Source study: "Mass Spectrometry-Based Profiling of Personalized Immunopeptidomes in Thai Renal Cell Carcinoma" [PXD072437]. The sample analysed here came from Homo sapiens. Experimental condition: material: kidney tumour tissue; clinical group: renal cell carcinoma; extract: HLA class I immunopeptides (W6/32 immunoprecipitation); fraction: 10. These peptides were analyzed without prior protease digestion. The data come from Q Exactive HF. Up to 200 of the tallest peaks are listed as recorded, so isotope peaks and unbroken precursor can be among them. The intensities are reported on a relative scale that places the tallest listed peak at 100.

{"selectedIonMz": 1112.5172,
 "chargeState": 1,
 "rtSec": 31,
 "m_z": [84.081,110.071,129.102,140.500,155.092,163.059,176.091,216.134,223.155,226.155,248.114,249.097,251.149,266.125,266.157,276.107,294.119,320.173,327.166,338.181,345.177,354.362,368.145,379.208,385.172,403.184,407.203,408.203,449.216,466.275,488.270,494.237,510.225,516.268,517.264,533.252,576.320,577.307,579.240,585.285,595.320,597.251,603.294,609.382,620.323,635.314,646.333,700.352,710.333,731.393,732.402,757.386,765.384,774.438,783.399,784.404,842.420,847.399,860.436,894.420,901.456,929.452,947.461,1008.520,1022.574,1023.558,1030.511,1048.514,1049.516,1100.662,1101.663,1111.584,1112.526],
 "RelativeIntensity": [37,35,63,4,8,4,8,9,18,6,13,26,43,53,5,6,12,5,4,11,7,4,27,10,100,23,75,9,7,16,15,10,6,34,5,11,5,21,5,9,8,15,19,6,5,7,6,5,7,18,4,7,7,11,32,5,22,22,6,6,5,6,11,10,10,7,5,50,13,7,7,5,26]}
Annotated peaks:
  84.081 imm K-17
  110.071 imm H
  266.125 b_2
  320.173 int. HLS-18
  327.166 int. SKE-18
  338.181 int. HLS
  345.177 int. SKE
  379.208 int. QHL
  403.184 b_3
  466.275 int. HLSK
  488.270 a_4
  510.225 y_4
  516.268 b_4
  579.240 y_5-18
  585.285 b_5-18
  597.251 y_5
  603.294 b_5
  710.333 y_6
  731.393 b_6
  732.402 b_6+i
  783.399 y_7-64
  784.404 y_7-64+i
  842.420 b_7-18
  847.399 y_7
  860.436 b_7
  929.452 b_8-18
  947.461 b_8
  1048.514 precursor-64
  1049.516 precursor-64+i
Possible identities:
* HQHLSKESM[Oxidation]	confident, 99%
Elemental formula: C45H73N15O16S; Precursor mass error: +1.7 ppm; Cleavages seen: 7 of 8; Precursor neutral mass: 1111.510 Da